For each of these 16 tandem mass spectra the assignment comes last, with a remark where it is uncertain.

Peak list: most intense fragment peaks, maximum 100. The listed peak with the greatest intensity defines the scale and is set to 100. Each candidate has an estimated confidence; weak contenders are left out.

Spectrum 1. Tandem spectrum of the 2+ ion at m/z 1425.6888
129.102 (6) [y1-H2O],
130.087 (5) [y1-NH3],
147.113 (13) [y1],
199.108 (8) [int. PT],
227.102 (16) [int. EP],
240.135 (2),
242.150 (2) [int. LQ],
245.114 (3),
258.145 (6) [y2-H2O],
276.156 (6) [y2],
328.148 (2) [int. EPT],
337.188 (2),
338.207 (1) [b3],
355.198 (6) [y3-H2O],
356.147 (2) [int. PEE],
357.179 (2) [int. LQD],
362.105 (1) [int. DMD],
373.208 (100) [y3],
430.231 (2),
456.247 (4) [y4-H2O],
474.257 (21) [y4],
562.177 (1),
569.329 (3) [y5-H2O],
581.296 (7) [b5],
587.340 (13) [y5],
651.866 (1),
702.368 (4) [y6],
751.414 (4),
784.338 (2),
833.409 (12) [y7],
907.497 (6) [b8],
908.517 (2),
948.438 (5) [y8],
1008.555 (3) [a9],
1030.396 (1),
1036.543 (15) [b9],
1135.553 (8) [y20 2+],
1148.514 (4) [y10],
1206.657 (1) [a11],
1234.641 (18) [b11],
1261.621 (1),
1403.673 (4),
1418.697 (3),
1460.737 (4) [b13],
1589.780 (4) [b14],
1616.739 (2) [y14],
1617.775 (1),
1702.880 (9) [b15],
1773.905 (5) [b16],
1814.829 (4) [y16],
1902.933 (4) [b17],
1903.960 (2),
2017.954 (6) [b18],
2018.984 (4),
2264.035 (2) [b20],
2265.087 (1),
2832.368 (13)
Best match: [Gln->pyro-Glu]-QLLQDLGREPTPEEIAEDMDLTPEK
Certainty: confident
Lower-ranked matches: none
Backbone bonds with an ion: 17 of 24
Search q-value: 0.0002
Protein's organism: Bacillus subtilis
Measured neutral mass: 2849.363 Da
Residues the ladder does not order: Q1-L3, Q4-D5, L6-R8, P10-T11, P12-E13

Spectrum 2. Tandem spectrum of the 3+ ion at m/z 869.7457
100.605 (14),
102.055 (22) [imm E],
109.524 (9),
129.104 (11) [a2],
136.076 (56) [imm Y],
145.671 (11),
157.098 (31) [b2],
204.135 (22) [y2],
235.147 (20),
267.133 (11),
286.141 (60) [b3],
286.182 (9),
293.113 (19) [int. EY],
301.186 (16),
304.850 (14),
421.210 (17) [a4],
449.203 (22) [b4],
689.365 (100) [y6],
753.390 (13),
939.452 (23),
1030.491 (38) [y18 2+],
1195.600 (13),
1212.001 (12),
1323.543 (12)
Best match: VGEYVSAETHIVC[+71.0371]GEC[+71.0371]VPC[+71.0371]LTGK
Certainty: probable
Lower-ranked matches: none
Protein's organism: Bacillus subtilis
Measured neutral mass: 2606.215 Da

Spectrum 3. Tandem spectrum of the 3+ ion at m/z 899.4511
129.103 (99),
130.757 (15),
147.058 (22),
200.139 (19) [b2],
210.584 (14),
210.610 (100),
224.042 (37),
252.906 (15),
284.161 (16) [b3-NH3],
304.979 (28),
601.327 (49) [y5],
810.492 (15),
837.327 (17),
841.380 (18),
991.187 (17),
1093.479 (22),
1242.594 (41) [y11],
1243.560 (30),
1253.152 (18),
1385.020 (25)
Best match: AKTEAAEALENVNLPDDAKDPEISR
Certainty: possible
Lower-ranked matches: none
Measured neutral mass: 2695.331 Da

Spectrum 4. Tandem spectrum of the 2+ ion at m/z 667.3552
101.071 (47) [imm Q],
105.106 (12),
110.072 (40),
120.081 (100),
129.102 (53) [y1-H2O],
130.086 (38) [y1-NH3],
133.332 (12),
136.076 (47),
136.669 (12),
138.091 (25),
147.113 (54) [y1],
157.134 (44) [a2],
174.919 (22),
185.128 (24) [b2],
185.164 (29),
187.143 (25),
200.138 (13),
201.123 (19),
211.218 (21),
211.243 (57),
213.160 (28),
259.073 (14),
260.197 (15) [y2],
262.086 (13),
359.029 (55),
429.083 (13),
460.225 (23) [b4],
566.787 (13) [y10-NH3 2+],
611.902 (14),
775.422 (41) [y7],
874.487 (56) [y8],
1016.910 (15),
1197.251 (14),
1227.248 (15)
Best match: LAQM[Oxidation]VSLADEIK
Certainty: probable
Lower-ranked matches: none
Backbone bonds with an ion: 5 of 11
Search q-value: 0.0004
Protein's organism: Bacillus subtilis
Measured neutral mass: 1332.696 Da
Residues the ladder does not order: L1-A2, Q3-M4, S6-E10

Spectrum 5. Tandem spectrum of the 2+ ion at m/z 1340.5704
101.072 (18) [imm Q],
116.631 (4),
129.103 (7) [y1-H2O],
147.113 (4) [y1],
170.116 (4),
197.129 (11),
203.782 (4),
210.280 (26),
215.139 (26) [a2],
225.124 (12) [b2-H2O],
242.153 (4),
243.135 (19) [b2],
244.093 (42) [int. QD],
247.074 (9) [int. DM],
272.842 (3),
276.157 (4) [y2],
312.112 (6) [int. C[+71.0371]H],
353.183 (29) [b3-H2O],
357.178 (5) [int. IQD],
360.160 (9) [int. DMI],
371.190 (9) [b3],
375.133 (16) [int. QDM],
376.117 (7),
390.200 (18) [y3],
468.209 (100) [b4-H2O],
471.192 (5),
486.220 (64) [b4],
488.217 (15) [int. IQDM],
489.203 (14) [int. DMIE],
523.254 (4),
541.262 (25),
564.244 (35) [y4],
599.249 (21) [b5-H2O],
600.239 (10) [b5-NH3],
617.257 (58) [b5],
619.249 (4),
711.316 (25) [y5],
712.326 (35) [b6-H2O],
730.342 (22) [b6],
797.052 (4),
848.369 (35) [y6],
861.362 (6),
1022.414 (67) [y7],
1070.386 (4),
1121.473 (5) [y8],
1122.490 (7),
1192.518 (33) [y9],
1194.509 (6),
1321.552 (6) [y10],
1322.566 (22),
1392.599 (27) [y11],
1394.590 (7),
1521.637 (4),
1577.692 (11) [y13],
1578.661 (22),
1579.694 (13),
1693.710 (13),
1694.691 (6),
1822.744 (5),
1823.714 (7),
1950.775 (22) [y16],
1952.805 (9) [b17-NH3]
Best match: EIQDMIEEDGQAEAVC[+71.0371]HFC[+71.0371]NEK
Certainty: probable
Lower-ranked matches: none
Protein's organism: Bacillus subtilis
Measured neutral mass: 2679.126 Da

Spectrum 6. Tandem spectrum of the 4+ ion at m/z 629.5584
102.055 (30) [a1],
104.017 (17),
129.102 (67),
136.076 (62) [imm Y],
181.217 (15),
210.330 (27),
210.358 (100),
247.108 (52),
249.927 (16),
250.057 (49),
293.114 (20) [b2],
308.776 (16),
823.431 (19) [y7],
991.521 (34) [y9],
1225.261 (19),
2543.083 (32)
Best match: EYEDEYSGRAPVKPADGSILYR
Certainty: possible
Lower-ranked matches: none
Measured neutral mass: 2514.204 Da

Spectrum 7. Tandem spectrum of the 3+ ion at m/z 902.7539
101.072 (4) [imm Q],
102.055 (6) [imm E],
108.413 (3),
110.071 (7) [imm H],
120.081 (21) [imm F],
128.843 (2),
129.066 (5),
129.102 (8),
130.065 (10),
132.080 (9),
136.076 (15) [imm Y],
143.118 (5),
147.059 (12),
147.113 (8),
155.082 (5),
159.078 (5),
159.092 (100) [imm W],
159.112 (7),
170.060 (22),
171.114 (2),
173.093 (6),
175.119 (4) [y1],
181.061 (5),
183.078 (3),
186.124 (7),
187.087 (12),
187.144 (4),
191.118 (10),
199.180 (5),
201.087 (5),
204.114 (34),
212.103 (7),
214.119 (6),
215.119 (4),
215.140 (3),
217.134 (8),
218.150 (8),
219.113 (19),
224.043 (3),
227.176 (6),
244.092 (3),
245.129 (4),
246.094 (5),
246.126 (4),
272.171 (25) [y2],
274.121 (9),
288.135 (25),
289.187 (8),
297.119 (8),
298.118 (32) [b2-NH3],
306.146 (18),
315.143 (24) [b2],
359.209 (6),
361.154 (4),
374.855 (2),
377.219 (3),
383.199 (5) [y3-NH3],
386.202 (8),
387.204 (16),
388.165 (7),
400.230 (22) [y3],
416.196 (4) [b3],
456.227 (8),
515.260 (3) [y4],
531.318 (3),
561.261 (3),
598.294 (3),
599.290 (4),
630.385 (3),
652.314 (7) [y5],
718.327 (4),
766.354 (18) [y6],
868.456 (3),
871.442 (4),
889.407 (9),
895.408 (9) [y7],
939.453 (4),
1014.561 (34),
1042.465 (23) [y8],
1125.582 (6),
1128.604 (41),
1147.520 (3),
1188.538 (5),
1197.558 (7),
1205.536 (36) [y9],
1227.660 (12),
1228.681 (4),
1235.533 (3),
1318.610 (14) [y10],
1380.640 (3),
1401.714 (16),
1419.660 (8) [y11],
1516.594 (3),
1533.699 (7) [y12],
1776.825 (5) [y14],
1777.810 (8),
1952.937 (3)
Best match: WQTGLMNVGWNTLYFENHDQPR
Certainty: confident
Lower-ranked matches: none
Backbone bonds with an ion: 15 of 21
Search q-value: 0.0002
Protein's organism: Bacillus subtilis
Measured neutral mass: 2705.240 Da
Residues the ladder does not order: W1-Q2, G4-V8, G9-W10

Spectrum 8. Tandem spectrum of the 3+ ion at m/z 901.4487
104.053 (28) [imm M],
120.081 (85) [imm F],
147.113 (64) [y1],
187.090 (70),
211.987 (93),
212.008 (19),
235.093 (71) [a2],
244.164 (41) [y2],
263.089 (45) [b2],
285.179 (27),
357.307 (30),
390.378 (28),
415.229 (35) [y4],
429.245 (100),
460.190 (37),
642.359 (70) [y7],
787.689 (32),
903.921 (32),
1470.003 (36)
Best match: MMPEDGIHTLTQFEAVFLGAVGNPK
Certainty: possible
Lower-ranked matches: none
Measured neutral mass: 2701.324 Da

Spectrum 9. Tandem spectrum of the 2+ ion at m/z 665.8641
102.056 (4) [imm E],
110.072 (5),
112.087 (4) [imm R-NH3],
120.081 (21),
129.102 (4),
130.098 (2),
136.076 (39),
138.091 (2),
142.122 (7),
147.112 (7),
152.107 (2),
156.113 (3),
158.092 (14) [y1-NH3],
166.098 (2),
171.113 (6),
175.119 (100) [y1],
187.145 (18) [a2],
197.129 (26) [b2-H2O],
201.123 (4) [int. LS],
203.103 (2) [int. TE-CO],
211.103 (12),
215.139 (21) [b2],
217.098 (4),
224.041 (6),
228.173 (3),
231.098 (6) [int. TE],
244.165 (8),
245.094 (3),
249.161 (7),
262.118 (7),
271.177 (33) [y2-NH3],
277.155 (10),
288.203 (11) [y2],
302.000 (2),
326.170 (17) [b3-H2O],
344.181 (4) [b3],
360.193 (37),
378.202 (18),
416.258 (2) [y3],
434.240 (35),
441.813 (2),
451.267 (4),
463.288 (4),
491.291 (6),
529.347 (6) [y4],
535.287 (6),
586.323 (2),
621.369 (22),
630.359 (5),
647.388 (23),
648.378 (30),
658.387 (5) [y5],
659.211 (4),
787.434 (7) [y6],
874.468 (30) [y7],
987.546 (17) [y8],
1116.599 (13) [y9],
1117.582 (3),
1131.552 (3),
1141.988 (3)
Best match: LTELSEELQLR
Certainty: confident
Lower-ranked matches: none
Backbone bonds with an ion: 9 of 10
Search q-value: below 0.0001
Protein's organism: Bacillus subtilis
Measured neutral mass: 1329.714 Da
Residues the ladder does not order: L1-T2

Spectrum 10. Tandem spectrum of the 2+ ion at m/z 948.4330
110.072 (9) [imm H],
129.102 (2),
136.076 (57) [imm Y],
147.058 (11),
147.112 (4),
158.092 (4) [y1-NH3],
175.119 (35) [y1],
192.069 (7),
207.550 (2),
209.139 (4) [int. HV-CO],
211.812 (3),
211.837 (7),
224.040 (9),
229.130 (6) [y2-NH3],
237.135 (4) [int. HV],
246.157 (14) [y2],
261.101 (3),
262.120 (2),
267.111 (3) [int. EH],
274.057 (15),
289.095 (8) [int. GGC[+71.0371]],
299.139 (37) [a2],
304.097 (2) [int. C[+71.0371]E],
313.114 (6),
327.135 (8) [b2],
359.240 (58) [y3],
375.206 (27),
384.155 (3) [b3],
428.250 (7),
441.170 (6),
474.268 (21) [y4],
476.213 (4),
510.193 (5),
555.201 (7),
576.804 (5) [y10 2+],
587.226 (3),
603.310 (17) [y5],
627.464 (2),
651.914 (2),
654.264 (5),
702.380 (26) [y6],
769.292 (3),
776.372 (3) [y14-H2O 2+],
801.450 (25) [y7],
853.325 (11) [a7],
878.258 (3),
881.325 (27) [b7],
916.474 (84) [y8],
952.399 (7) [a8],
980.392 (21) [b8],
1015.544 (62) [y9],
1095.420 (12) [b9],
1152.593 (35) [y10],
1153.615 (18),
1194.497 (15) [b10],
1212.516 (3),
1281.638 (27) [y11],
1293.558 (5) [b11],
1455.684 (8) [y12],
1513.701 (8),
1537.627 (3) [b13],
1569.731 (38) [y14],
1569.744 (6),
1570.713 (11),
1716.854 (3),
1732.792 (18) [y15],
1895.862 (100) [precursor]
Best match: YYGGC[+71.0371]EHVDVVEDIAR
Certainty: probable
Lower-ranked matches: none
Protein's organism: Bacillus subtilis
Measured neutral mass: 1894.851 Da

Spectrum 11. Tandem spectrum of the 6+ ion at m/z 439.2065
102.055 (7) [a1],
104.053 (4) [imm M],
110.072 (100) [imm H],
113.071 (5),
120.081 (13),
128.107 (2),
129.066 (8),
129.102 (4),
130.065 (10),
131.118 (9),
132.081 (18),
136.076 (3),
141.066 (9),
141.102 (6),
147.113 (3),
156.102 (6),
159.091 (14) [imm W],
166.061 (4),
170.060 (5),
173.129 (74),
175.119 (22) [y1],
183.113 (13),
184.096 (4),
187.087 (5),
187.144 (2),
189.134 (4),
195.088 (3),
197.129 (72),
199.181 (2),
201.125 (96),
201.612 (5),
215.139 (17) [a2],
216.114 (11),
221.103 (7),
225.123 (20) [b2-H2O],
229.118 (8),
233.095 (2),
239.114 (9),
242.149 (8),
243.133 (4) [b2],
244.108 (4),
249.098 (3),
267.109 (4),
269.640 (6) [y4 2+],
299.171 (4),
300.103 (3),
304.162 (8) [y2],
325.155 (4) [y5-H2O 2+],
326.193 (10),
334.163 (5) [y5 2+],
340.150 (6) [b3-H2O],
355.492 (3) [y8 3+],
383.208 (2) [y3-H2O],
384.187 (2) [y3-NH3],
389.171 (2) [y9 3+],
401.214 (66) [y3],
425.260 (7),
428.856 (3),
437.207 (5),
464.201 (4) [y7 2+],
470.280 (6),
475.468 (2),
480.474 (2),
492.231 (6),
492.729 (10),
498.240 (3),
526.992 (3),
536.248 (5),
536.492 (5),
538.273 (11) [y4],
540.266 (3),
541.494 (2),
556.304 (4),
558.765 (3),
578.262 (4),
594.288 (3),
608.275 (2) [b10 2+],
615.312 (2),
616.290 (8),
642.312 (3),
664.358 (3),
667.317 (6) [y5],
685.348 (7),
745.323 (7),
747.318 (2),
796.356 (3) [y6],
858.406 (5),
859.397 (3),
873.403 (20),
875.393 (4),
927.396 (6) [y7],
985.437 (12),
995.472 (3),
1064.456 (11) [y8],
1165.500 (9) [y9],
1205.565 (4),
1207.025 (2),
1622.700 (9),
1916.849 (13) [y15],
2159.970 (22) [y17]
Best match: ELDLGWTRDELHTHMEEHPER
Certainty: confident
Lower-ranked matches: none
Backbone bonds with an ion: 13 of 20
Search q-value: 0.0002
Protein's organism: Bacillus subtilis
Measured neutral mass: 2629.195 Da
Residues the ladder does not order: E1-L2, D3-L4, G5-W6, T7-E10, L11-H12

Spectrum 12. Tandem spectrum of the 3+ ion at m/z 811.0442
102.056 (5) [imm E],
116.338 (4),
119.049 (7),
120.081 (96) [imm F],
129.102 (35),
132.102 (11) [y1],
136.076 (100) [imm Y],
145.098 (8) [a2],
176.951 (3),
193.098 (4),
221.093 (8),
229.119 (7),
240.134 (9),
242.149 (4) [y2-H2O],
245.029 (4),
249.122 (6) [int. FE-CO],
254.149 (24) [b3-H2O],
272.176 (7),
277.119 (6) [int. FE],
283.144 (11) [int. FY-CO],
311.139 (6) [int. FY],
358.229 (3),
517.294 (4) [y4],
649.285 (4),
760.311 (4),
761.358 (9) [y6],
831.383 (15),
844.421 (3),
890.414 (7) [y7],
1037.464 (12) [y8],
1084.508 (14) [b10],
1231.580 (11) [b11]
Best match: ATVEPLKDDDFYFEDEKEQI
Certainty: probable
Lower-ranked matches: none
Backbone bonds with an ion: 7 of 19
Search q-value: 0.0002
Protein's organism: Bacillus subtilis
Measured neutral mass: 2430.111 Da
Residues the ladder does not order: A1-D10, D15-E16, K17-Q19

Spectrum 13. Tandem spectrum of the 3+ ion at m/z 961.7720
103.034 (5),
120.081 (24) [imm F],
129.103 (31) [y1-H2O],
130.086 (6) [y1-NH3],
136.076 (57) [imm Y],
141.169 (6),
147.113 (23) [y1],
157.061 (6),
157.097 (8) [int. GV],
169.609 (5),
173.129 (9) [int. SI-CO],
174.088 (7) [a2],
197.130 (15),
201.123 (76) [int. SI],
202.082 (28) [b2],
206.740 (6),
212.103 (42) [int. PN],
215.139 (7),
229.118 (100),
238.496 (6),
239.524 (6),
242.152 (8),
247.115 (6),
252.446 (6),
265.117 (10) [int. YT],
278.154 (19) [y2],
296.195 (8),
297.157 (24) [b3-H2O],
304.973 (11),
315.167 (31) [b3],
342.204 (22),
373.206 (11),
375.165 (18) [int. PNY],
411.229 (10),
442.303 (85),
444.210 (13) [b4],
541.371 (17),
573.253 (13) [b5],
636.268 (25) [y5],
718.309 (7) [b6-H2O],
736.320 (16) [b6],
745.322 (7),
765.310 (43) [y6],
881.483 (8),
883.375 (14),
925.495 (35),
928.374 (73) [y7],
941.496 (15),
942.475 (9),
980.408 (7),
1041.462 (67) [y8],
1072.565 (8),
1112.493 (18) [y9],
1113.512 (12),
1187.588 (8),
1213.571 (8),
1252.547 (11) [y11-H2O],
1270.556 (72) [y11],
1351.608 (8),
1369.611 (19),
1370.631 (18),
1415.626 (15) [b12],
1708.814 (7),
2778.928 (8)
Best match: NSIEEYFPNYTGVVGTALYENDEMK
Certainty: confident
Lower-ranked matches: none
Backbone bonds with an ion: 14 of 24
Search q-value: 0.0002
Protein's organism: Bacillus subtilis
Measured neutral mass: 2882.294 Da
Residues the ladder does not order: N1-S2, F7-G12, G15-T16, N21-E23

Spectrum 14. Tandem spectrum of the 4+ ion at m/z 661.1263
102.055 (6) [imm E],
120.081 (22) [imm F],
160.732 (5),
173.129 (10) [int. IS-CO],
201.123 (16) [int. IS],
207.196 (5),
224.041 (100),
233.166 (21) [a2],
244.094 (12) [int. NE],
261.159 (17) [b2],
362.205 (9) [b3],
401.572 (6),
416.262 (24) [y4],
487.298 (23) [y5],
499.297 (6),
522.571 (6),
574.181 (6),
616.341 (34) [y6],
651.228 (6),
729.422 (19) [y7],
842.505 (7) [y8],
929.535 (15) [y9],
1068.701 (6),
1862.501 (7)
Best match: FLTPLVISDSLLNEGLSILEAGLRA
Certainty: probable
Lower-ranked matches: none
Backbone bonds with an ion: 8 of 24
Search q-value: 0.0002
Protein's organism: Bacillus subtilis
Measured neutral mass: 2640.476 Da
Residues the ladder does not order: F1-L2, P4-L16, G22-A25

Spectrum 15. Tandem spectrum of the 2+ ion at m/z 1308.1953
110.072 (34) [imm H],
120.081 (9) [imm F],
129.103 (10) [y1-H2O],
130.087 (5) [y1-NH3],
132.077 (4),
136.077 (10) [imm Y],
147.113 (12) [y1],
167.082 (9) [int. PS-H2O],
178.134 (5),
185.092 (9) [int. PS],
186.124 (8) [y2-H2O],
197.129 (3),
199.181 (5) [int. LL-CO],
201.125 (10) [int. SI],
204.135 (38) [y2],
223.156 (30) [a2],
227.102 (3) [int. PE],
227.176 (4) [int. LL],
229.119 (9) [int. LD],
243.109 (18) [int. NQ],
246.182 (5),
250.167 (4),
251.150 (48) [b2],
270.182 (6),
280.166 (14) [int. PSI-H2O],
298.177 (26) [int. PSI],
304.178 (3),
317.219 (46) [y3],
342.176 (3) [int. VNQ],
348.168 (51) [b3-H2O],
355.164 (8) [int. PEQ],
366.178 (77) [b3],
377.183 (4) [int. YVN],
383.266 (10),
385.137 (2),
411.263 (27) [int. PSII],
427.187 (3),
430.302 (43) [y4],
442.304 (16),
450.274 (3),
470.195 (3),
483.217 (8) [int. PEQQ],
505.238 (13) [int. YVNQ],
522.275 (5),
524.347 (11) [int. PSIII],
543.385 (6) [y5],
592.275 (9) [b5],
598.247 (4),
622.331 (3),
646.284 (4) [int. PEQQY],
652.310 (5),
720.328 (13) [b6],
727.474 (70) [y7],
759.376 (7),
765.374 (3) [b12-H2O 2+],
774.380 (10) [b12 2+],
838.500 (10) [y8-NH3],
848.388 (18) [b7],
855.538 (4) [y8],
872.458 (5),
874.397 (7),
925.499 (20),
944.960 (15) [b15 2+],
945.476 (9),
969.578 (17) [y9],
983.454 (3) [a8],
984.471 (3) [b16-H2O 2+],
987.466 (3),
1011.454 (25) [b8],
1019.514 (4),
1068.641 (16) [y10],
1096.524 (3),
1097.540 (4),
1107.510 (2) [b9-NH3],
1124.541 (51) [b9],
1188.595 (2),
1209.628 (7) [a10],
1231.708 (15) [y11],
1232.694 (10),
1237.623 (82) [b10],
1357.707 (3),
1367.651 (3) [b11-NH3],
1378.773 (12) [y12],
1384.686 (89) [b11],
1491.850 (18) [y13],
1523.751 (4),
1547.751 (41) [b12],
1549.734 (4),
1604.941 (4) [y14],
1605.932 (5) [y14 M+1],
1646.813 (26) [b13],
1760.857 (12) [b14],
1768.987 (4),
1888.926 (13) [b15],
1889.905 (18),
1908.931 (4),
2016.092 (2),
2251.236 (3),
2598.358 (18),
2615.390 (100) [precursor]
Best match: HLDPEQQYLLFYVNQPSIIIGK
Certainty: confident
Lower-ranked matches: none
Backbone bonds with an ion: 18 of 21
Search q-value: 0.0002
Protein's organism: Bacillus subtilis
Measured neutral mass: 2614.376 Da
Residues the ladder does not order: H1-L2, P4-E5, P16-S17

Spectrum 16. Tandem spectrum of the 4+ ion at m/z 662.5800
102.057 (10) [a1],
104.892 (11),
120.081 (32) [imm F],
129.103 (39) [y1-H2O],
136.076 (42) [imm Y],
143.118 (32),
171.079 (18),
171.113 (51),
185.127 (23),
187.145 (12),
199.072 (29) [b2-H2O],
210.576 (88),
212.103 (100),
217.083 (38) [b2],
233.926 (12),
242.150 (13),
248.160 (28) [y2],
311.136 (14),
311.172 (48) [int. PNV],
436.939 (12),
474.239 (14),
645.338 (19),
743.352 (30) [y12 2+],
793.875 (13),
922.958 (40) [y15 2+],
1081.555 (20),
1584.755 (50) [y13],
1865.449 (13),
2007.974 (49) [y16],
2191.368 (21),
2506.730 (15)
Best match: ESIPNVYFIVNQIDRHDETETK
Certainty: probable
Lower-ranked matches: none
Backbone bonds with an ion: 6 of 21
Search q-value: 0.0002
Protein's organism: Bacillus subtilis
Measured neutral mass: 2646.291 Da
Residues the ladder does not order: E1-S2, I3-V6, F8-I9, N11-E20, T21-K22

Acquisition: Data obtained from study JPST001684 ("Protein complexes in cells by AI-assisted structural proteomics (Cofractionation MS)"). The sample originates from Bacillus subtilis subsp. subtilis str. 168. The proteins were cleaved with trypsin. Instrument of acquisition: Q Exactive.